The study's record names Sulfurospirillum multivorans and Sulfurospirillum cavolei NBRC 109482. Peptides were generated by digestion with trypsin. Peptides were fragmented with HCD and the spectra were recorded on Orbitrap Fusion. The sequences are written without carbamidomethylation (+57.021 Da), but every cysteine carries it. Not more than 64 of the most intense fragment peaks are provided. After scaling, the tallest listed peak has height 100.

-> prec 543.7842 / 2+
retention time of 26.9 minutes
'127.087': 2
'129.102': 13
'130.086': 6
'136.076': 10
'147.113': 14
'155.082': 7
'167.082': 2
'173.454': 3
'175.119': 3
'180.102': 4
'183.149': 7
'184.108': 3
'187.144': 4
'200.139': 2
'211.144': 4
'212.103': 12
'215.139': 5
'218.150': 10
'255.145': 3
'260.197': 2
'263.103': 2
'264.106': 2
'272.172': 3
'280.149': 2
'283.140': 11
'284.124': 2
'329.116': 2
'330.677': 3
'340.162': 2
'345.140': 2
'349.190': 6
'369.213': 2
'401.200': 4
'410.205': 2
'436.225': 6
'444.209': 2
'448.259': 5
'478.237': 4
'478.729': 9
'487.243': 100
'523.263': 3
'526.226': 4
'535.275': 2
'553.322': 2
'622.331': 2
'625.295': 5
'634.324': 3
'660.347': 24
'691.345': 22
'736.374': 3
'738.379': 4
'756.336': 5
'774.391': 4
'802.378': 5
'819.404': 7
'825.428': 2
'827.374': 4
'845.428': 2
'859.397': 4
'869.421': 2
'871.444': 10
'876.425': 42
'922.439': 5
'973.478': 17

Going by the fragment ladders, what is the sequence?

Precursor record: m/z 543.7842 | charge 2+ | neutral mass 1085.554 Da.

y ladder (C-terminus first), start = water + proton (19.018):
y1 147.113: +128.095 = K
y2 218.150: +71.037 = A
y3 349.190: +131.040 = M
y4 448.259: +99.069 = V
y(n) 634.324: +186.065 = a gap consistent with W, or A + D, or E + G
y(n) 691.345: +57.021 = G
y(n) 819.404: +128.059 = Q
y(n) 876.425: +57.021 = G
y(n) 973.478: +97.053 = P
From the final y ion to the full peptide (MH+): 113.08 = L/I

Series: b; read from: N-terminus; start: a proton (1.007):
b2 211.144: +210.137 = a gap consistent with L/I + P
b(n) 738.379: +527.235 = an unresolved gap
b(n) 869.421: +131.042 = M
The gap from the last b ion to the whole peptide (MH+, less water) is 199.13, which corresponds to a gap consistent with A + K

Putting the steps together: LPGQG{186.065}VMAK. This is not a full sequence. Read L as L or I.

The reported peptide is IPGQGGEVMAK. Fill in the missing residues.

186.065: GE, 186.064 by calculation
Total: 1085.554 Da calculated, 1085.554 Da from the precursor.

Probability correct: 0.99
Fragment matches: int. PG-CO (127.087), y1-H2O (129.102), y1-NH3 (130.086), y1 (147.113), int. PG (155.082), a2 (183.149), y2-H2O (200.139), b2 (211.144), y2 (218.150), y5-H2O++ (280.149), int. PGQ (283.140), int. PGQG (340.162), y3 (349.190), y8-H2O++ (401.200), y8++ (410.205), y4 (448.259), y10-H2O++ (478.237), y10-NH3++ (478.729), y10++ (487.243), int. PGQGGE (526.226), precursor-NH3++ (535.275), y6 (634.324), y7 (691.345), b8 (738.379), y8-NH3 (802.378), y8 (819.404), y9-NH3 (859.397), b9 (869.421), y9 (876.425), b10-H2O (922.439), y10 (973.478)